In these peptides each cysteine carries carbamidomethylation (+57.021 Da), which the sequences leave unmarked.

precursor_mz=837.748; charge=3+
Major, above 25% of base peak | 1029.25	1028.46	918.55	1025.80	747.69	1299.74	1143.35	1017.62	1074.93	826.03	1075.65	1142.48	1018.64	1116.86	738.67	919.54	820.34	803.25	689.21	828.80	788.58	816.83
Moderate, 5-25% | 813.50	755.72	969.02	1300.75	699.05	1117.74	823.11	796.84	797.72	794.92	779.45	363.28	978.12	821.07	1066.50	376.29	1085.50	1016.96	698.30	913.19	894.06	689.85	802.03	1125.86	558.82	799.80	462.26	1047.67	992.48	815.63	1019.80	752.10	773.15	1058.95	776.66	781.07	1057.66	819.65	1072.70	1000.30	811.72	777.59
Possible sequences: {"DLSN[+0.9840]AGAHVVDESVVVDNNIVTSR": 0.70}
Precursor neutral mass: 2510.222 Da
Matched peaks: 363.28: y3, 462.26: y4, 558.82: y10²⁺, 698.30: b14²⁺, 747.69: b15²⁺, 788.58: b16-H2O²⁺, 799.80: y23³⁺, 918.55: y8, 919.54: y8 13C, 969.02: b19²⁺, 1017.62: y9, 1018.64: y9 13C, 1025.80: b20²⁺, 1074.93: b21²⁺, 1116.86: y10, 1117.74: y10 13C, 1125.86: b22²⁺, 1142.48: y22²⁺

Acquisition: Derived from Staphylococcus aureus subsp. aureus str. Newman. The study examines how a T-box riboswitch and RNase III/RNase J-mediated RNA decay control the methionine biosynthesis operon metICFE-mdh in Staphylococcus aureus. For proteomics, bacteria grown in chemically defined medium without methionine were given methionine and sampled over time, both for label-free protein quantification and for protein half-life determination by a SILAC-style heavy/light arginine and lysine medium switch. Sample details: strain: Newman; material: cells; medium: chemically defined medium without methionine; treatment: methionine addition after methionine deprivation; dose: 10 mM methionine; time: 240 min after methionine addition; method: Orbitrap Elite, label-free. Cleavage enzyme: trypsin. The peptide ions were fragmented by CID. Fragment tolerance: 0.5 m/z.